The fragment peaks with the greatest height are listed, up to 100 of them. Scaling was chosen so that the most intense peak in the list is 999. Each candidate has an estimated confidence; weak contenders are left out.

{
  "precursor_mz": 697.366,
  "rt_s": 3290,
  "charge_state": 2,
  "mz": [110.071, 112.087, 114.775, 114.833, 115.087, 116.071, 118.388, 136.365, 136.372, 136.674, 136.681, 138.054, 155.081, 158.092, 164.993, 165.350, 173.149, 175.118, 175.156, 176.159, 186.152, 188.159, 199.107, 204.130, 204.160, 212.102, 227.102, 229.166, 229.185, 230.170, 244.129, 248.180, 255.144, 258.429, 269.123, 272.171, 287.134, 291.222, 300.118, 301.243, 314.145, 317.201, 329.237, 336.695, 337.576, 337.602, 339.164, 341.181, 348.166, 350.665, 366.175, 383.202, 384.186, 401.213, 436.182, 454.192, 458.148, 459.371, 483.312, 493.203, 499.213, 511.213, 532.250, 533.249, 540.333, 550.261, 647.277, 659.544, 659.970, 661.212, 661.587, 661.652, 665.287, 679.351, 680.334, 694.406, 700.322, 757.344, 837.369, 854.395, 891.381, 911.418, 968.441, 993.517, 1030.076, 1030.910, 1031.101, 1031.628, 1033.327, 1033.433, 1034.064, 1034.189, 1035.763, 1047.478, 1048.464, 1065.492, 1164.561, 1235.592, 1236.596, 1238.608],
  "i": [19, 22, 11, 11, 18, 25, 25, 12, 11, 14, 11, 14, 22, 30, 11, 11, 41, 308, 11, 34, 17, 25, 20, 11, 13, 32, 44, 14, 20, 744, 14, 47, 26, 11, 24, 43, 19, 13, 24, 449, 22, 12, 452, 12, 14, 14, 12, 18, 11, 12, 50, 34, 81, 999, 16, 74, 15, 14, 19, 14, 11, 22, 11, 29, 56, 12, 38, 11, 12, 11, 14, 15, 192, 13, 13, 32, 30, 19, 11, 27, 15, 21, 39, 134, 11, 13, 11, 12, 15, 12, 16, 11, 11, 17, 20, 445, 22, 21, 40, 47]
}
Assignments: 112.087 Imm-R-NH3; 155.081 internal PG; 158.092 y1-NH3+; 175.118 y1+; 199.107 internal PE-CO; 212.102 internal PGG; 227.102 internal PE; 230.170 intact tag; 269.123 internal GGPG; 287.134 y2-NH3+; 300.118 internal PSD; 301.243 a1+; 329.237 b1+; 339.164 internal PGPS; 350.665 y6++; 366.175 internal PGGPG; 383.202 y3-H2O+; 384.186 y3-NH3+; 401.213 y3+; 454.192 internal PGPSD; 483.312 b3+; 499.213 y4-NH3+; 533.249 y11++; 540.333 b4+; 694.406 b6+; 700.322 y6+; 757.344 y7+; 837.369 y8-NH3+; 854.395 y8+; 911.418 y9+; 968.441 y10+; 993.517 b9+; 1047.478 y11-H2O+; 1048.464 y11-NH3+; 1065.492 y11+
Rank 1: (tmt)-VPGGPGPSDPER
Assignment confidence: near certain
Calculated monoisotopic mass: 1392.7200 Da; Explained intensity: 77%; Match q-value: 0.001; Protein's organism: Mus musculus; Neutral mass: 1392.717 Da; Stretches of unproven order: P7-D9, P10-E11

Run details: Source species: Mus musculus. Conditions of this sample: material: primary lung fibroblasts; tmt channels: control, hypoosmotic, hyperosmotic, low temperature, high temperature (duplicates) mixed in one run. The proteins had been digested by trypsin. The measurements used Q Exactive as the mass spectrometer and HCD for fragmentation.